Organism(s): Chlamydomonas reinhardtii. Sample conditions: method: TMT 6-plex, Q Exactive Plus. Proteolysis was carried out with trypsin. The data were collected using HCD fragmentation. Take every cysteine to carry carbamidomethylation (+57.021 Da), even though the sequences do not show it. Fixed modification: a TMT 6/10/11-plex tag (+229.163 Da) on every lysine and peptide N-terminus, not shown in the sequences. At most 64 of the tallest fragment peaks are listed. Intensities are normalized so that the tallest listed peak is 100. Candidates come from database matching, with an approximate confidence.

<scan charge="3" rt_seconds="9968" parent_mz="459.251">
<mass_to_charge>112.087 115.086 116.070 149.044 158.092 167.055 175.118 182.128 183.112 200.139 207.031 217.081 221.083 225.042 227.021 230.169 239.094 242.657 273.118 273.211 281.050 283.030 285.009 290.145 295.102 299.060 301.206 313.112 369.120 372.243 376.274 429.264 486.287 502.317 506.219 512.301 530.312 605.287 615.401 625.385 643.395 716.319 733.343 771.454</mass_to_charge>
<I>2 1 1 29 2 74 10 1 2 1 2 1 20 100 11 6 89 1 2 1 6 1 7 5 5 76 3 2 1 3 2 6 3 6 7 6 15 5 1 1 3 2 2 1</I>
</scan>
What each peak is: 112.087 (R-NH3 immonium), 158.092 (y1-NH3), 175.118 (y1), 230.169 (intact tag), 273.118 (y2-NH3), 273.211 (a1), 290.145 (y2), 301.206 (b1), 372.243 (b2), 429.264 (b3), 502.317 (a4), 506.219 (y4), 512.301 (b4-H2O), 530.312 (b4), 605.287 (y5), 615.401 (a5), 625.385 (b5-H2O), 643.395 (b5), 716.319 (y6-NH3), 733.343 (y6), 771.454 (b6)
Best hit: AAGTIQVSEDR, 0.90
Molecular formula: C54[13C]4H99N16[15N]O21
Calculated mass: 1374.7306 Da
Explained intensity: 17%
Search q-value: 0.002
From protein: Dynein regulatory complex protein 10 (DRC10, A8J0N6)
Protein positions: 162-172
Precursor neutral mass: 1374.731 Da
Residues the ladder does not order: S8-E9